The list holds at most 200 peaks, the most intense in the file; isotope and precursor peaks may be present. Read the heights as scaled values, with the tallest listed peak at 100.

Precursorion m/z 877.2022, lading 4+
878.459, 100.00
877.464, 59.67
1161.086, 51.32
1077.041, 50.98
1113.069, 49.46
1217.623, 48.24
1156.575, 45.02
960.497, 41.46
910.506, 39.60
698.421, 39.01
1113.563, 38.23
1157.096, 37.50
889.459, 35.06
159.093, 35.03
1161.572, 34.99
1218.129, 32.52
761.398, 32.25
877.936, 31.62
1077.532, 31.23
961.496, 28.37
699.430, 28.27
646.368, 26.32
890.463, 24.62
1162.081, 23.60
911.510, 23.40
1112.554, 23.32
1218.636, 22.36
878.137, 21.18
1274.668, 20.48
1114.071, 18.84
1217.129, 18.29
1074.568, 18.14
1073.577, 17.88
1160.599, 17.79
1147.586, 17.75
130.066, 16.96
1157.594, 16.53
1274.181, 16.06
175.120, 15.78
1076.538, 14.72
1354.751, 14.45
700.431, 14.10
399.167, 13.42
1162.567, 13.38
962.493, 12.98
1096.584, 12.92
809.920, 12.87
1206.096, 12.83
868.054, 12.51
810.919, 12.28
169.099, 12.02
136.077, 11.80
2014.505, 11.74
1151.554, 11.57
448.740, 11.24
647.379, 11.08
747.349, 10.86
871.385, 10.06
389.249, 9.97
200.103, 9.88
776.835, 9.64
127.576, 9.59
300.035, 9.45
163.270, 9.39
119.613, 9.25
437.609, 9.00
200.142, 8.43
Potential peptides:
#1 RLLDSIPDWVSPGSNRNEDPALIAQDWATIR, very likely
Molecular formula: C154H241N45O49
Monoisotopic mass: 3504.7750 Da
Mass error: +1.3 ppm
Bonds covered: 12 of 30
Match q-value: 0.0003
From protein: L-aspartate oxidase (nadB, A0A4P6HL14)
Measured neutral mass: 3504.780 Da
Peak annotations:
159.093: W immonium
175.120: y1
389.249: y3
399.167: internal PDW
646.368: y5
698.421: b6
699.430: b6 isotope
700.431: b6 2nd isotope
761.398: y6
889.459: y7
890.463: y7 isotope
910.506: b8
911.510: b8 isotope
960.497: y8
961.496: y8 isotope
962.493: y8 2nd isotope
1073.577: y9
1076.538: b19++
1096.584: b9
1112.554: y20++
1147.586: y21-NH3++
1151.554: b21-H2O++
1217.129: b22++
1217.623: b22++ isotope
1218.129: b22++ 2nd isotope
1218.636: b22++ 3rd isotope
1354.751: y12

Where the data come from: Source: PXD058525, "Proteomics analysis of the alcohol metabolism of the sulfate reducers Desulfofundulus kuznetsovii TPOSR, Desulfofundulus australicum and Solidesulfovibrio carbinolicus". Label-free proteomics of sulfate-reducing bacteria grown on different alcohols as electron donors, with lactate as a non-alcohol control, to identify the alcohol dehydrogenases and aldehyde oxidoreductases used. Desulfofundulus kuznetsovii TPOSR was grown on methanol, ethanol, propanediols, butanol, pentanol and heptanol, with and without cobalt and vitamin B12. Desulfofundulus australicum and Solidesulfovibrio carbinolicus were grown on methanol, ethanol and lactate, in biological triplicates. Protein cleavage by trypsin. The instrument was Orbitrap Exploris 480, and the fragmentation method was HCD.